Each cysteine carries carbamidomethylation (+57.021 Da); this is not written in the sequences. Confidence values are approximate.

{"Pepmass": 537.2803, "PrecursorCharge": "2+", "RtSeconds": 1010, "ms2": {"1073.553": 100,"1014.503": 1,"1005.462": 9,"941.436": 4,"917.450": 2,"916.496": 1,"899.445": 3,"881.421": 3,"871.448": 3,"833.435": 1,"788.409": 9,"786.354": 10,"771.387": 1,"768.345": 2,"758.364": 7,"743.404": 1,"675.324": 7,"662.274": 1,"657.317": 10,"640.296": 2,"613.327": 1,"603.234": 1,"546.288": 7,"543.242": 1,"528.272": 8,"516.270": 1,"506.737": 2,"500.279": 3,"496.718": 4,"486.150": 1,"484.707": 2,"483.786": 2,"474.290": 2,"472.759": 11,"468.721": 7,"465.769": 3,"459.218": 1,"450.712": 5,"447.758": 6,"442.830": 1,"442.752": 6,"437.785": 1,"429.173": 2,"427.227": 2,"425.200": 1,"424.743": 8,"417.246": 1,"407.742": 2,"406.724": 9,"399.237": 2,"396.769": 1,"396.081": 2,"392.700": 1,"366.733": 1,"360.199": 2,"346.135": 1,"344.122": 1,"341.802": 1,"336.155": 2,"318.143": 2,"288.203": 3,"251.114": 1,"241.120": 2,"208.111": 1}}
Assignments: 288.20 = y2+, 399.24 = y3-H2O+, 417.25 = y3+, 472.76 = y7++, 500.28 = a4+, 528.27 = b4+, 546.29 = y4+, 640.30 = b5-NH3+, 657.32 = b5+, 758.36 = a6+, 768.35 = b6-H2O+, 771.39 = y6-NH3+, 786.35 = b6+, 788.41 = y6+, 871.45 = a7+, 881.42 = b7-H2O+, 899.45 = b7+, 1073.55 = p+
Best candidate: ERELEEIR
Match probability: 0.45
Close rivals: ERLEEELR (confidence 0.40)
Another sequence also explains some of the peaks.

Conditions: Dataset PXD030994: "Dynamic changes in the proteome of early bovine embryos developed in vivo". Material from Bos taurus was analysed. Recorded for this sample: strain: Holstein (donor dams); material: pooled embryos; setting: developed in vivo; time: 8-12 cell stage. The protease used was trypsin. Measured on timsTOF Pro.